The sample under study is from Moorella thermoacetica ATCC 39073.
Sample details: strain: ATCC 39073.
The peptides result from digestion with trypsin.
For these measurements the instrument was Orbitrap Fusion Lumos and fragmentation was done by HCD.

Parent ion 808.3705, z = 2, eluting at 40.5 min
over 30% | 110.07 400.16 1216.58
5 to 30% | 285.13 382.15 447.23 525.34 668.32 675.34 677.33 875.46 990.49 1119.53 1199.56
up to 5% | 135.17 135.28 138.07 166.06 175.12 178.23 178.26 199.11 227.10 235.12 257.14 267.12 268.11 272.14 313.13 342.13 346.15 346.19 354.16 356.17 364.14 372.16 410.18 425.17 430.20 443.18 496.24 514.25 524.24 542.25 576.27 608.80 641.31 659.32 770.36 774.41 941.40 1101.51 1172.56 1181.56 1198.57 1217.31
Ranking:
* DFHPEDTVVETGNR - 99%
PTMs: none
Calculated monoisotopic mass: 1614.7274 Da
Explained intensity: 86%
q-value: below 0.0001
Protein's organism: Moorella thermoacetica
Neutral mass: 1614.726 Da
Order taken from the database: D1-F2, G12-N13
Fragment matches:
y11 1216.58
imm H 110.07
b3 400.16
b3-H2O 382.15
y8 875.46
y12-H2O++ 668.32
y9 990.49
y4 447.23
y10 1119.53
y6 675.34
y12++ 677.33
FH internal 285.13
y11-NH3 1199.56
y11-H2O 1198.57
y5 576.27
PED internal 342.13
y7 774.41
y1 175.12
y11++ 608.80
PEDT internal 443.18
PEDTVV internal 641.31
PEDTV internal 542.25
FH-CO internal 257.14
PE internal 227.10
PE-CO internal 199.11
a3 372.16
y4-NH3 430.20
y2-NH3 272.14
y10-H2O 1101.51
y3 346.19
b8 941.40